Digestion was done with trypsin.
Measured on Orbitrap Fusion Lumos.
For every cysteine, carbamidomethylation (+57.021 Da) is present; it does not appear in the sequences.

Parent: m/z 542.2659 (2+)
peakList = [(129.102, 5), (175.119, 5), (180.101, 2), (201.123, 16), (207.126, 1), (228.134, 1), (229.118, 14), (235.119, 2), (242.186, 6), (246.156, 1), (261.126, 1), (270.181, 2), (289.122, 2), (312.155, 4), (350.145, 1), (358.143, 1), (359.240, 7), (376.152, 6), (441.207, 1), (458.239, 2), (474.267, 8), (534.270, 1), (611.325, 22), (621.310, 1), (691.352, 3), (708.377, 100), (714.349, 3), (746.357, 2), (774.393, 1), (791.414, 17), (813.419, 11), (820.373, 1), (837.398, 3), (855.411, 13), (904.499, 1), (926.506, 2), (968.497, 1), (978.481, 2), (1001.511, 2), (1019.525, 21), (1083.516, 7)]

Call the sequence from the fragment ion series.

The precursor appears at m/z 542.2659 with charge 2+; its neutral mass is 1082.517 Da.

From the C-terminus, the y series, with water plus one proton (19.018) as its origin:
y1 175.119: +156.101 = R
y2 246.156: +71.037 = A
y3 359.240: +113.084 = L/I
y4 474.267: +115.027 = D
y5 611.325: +137.058 = H
y6 708.377: +97.052 = P
y7 855.411: +147.034 = M(+15.99)
y8 968.497: +113.086 = L/I
Whole peptide (MH+) minus the last y ion: 115.03 = D

b series, read from the N-terminus, starting from a proton (1.007):
b2 229.118: +228.111 = a gap that could be D + L/I, or E + V, or M + P
b3 376.152: +147.034 = M(+15.99)

With a calculated mass of 1082.518 Da, DLM[Oxidation]PHDLAR is the matched peptide. These steps cannot tell L from I.

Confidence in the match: 99%
Labelled peaks: 175.119 [y1], 201.123 [a2], 207.126 [internal PH-CO], 229.118 [b2], 235.119 [internal PH], 246.156 [y2], 261.126 [internal LM[Oxidation]], 312.155 [b3-CH4SO], 350.145 [internal PHD], 358.143 [b3-H2O], 359.240 [y3], 376.152 [b3], 474.267 [y4], 534.270 [internal PHDLA], 611.325 [y5], 691.352 [y6-NH3], 708.377 [y6], 791.414 [y7-CH4SO], 837.398 [y7-H2O], 855.411 [y7], 904.499 [y8-CH4SO], 968.497 [y8], 1083.516 [precursor]